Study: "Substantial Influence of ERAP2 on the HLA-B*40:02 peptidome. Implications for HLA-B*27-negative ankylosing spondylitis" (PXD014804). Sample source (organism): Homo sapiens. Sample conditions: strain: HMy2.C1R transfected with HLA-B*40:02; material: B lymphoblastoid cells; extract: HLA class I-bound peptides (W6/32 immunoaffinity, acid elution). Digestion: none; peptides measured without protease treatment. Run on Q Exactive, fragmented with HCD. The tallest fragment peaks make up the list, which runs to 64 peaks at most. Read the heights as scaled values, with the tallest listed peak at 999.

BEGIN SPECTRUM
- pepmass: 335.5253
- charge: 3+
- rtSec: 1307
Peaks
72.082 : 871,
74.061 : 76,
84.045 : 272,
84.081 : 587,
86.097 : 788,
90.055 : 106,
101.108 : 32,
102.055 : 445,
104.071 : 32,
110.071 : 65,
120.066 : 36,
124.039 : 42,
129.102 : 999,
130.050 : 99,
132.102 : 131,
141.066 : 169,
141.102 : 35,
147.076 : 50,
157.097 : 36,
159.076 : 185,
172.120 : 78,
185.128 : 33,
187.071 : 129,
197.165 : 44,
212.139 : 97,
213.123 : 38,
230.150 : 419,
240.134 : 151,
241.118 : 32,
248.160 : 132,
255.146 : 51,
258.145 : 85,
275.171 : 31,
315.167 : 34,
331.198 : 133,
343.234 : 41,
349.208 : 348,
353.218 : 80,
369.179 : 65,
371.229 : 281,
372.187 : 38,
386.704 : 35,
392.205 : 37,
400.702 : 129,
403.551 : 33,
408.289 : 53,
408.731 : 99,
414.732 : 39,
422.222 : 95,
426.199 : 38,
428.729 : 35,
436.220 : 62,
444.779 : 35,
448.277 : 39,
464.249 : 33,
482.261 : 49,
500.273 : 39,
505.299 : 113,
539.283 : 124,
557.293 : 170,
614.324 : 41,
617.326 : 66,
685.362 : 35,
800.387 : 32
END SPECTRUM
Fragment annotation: y1 +T at 120.066, y2 +K at 248.160, y3 +T at 349.208, y4 +V at 448.277, y5 +G at 505.299, b2 +KE at 258.145, b3 +I at 371.229, b4 +E at 500.273, b5 +G at 557.293, y1-18 at 102.055, y3-18 at 331.198, b2-18 at 240.134, b2-17 at 241.118, b3-18 at 353.218, b4-18 at 482.261, b5-18 at 539.283, a1 at 101.108, a2 at 230.150, a3 at 343.234, int(GV-28) at 129.102, int(GV) at 157.097, int(EG-28) at 159.076, int(EG) at 187.071, V immonium at 72.082, T immonium at 74.061, E-18 immonium at 84.045, K-17 immonium at 84.081, L/I immonium at 86.097
Possible sequences: {"KEIEGVTKT": 0.99}
PTMs: none | Calculated monoisotopic mass: 1003.5550 Da | Precursor error: -0.9 ppm | Cleavages seen: 7 of 8 | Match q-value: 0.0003 | From protein: Exocyst complex component 4 (EXOC4, Q96A65) | Residues: 546-554 | Residues whose order the peaks leave open: K1-E2